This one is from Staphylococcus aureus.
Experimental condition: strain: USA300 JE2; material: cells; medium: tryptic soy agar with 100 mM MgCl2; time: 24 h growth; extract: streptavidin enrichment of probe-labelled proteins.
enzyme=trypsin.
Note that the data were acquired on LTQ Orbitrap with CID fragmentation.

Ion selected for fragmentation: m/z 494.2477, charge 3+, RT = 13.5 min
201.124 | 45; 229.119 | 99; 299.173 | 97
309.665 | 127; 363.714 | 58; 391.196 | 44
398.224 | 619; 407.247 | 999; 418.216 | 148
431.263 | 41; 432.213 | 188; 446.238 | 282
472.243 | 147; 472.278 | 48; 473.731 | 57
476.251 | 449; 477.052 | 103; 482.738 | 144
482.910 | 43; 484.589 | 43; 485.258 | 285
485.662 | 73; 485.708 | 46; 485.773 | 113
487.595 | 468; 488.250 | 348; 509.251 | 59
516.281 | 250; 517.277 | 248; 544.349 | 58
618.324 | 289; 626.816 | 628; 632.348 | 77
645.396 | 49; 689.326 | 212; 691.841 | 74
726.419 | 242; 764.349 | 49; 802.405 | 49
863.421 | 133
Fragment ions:
a2: 201.12
b2: 229.12
y7²⁺: 309.67
y12³⁺: 418.22
b7²⁺: 432.21
y5: 446.24
int. KDEV: 472.24
b8-H2O²⁺: 473.73
b8²⁺: 482.74
p-H2O³⁺: 488.25
b9-H2O²⁺: 509.25
y6: 517.28
y7: 618.32
y12²⁺: 626.82
b6: 764.35
b7: 863.42
Top candidate: VEYKDEVTAGNGAK - 90%
PTMs: none | Formula: C63H101N17O24 | Calculated monoisotopic mass: 1479.7205 Da | Error: +0.5 ppm | Backbone bonds with an ion: 5 of 13 | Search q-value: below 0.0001 | Source protein: Phosphoribosylaminoimidazole-succinocarboxamide synthase (purC, P65891) | Position in protein: 23-36 | Organism: Staphylococcus aureus | Observed mass: 1479.721 Da